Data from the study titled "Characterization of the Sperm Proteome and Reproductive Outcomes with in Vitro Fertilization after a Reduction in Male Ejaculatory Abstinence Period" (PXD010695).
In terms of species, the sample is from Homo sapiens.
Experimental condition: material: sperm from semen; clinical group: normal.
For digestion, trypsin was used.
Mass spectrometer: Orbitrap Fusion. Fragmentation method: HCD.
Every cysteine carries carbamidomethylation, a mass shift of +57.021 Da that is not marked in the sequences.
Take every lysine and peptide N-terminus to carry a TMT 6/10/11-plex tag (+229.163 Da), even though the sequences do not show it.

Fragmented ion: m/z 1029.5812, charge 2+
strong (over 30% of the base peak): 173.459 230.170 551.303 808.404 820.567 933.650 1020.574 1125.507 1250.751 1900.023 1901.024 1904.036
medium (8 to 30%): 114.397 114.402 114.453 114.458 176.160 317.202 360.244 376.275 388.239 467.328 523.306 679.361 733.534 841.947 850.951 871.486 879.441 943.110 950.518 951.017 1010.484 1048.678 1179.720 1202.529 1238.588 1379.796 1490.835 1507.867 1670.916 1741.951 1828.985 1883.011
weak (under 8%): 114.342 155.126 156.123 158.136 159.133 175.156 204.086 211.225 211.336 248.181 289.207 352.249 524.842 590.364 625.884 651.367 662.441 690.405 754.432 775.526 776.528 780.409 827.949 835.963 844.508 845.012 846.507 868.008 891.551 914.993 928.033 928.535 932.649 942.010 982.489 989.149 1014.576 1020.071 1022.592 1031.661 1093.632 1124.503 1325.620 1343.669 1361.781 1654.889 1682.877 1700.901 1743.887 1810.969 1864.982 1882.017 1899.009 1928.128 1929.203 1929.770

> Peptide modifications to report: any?
No.

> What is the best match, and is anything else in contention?
1) SAYQEAMDISKK: near certain, 99%

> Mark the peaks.
- 230.170: tag ion
- 289.207: a1
- 317.202: b1
- 360.244: a2
- 376.275: y1
- 388.239: b2
- 523.306: a3
- 551.303: b3
- 590.364: y6 2+
- 625.884: y7 2+
- 651.367: a4
- 679.361: b4
- 690.405: y8 2+
- 733.534: y2
- 754.432: y9 2+
- 780.409: a5
- 808.404: b5
- 820.567: y3
- 835.963: y10 2+
- 841.947: b11 2+
- 871.486: y11 2+
- 879.441: b6
- 933.650: y4
- 982.489: a7
- 1010.484: b7
- 1020.574: prec-H2O 2+
- 1031.661: y5-NH3
- 1048.678: y5
- 1125.507: b8
- 1179.720: y6
- 1238.588: b9
- 1250.751: y7
- 1325.620: b10
- 1361.781: y8-H2O
- 1379.796: y8
- 1490.835: y9-NH3
- 1507.867: y9
- 1654.889: a11
- 1670.916: y10
- 1682.877: b11
- 1741.951: y11